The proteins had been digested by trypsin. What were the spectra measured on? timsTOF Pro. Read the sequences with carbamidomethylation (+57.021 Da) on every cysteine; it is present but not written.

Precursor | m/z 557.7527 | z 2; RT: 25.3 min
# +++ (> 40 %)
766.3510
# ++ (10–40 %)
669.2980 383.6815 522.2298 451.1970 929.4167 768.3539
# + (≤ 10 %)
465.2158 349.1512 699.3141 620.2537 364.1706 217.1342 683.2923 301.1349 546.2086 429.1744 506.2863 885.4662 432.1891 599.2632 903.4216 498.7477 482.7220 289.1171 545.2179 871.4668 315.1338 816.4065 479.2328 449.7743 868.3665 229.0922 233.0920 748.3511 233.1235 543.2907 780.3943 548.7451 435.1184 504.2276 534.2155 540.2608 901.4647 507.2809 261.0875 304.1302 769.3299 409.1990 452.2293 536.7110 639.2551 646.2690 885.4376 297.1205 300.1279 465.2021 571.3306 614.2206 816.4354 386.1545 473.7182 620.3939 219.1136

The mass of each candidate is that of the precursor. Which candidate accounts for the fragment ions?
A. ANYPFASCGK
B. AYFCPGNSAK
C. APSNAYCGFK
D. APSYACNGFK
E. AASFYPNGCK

(A)
For the b and y ions, the match counts are 9 for A, 2 for B, 1 for C, 1 for D and 2 for E.

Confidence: 99%
Fragment annotation:
mz,ion
364.17,y3
451.20,y4
522.23,y5
669.30,y6
766.35,y7
383.68,y7^2
929.42,y8
465.22,y8^2
349.15,b3
504.23,y5-18
748.35,y7-18
429.17,b4-17
548.75,parent-18^2
219.11,int. FA
479.23,int. YPFA
620.25,int. PFASCG